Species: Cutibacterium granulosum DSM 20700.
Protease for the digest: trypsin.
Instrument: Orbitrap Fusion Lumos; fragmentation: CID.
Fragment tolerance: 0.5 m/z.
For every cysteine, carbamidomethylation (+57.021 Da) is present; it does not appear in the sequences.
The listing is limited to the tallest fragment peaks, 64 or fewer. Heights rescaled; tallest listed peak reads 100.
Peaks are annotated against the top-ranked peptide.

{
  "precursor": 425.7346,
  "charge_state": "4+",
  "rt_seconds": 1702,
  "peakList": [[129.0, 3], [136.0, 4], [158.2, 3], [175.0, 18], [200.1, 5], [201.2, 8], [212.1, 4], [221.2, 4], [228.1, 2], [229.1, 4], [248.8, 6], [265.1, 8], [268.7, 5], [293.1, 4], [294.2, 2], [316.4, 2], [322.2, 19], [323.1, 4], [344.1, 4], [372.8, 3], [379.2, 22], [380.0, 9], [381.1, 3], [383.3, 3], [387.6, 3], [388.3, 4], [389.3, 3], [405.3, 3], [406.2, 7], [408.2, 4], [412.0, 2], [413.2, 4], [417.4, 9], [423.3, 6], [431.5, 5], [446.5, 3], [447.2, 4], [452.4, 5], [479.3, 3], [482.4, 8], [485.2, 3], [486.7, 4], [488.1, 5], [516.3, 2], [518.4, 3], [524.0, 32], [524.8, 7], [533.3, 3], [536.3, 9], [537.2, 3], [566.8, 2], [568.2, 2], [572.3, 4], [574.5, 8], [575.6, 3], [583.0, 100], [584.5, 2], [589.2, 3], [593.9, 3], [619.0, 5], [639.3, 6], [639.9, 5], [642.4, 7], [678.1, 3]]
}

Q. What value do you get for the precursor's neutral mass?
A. 1698.909 Da, the result of (m/z minus 1.00728) times 4.

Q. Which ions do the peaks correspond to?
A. 175.0 y1+, 322.2 y2+, 423.3 y3+, 536.3 y4+, 537.2 y4+ isotope, 583.0 b10++

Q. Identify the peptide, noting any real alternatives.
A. KHDDQLKAEVITFR 99%

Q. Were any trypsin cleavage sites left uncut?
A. Yes; the enzyme missed 2, after K1 and K7.

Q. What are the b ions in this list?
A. b10.